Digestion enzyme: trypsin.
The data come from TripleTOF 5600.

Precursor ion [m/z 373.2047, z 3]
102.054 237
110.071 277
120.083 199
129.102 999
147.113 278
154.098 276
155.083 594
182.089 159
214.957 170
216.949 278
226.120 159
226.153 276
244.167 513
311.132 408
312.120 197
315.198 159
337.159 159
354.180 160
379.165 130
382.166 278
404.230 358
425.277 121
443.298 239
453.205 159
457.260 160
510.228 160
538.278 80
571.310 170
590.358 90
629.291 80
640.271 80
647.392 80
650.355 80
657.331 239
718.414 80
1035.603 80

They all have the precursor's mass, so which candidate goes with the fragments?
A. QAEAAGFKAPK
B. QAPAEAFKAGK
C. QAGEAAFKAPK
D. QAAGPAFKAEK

A, i.e. QAEAAGFKAPK.

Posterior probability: 99%
Interpreted peaks: 147.113: y1 +K, 244.167: y2 +P, 315.198: y3 +A, 443.298: y4 +K, 590.358: y5 +F, 647.392: y6 +G, 718.414: y7 +A, 129.102: y1-H2O, 226.153: y2-H2O, 182.089: b2-H2O, 311.132: b3-H2O, 312.120: b3-NH3, 382.166: b4-H2O, 453.205: b5-H2O, 510.228: b6-H2O, 404.230: internal-AGFK, 102.054: imm(E), 120.083: imm(F)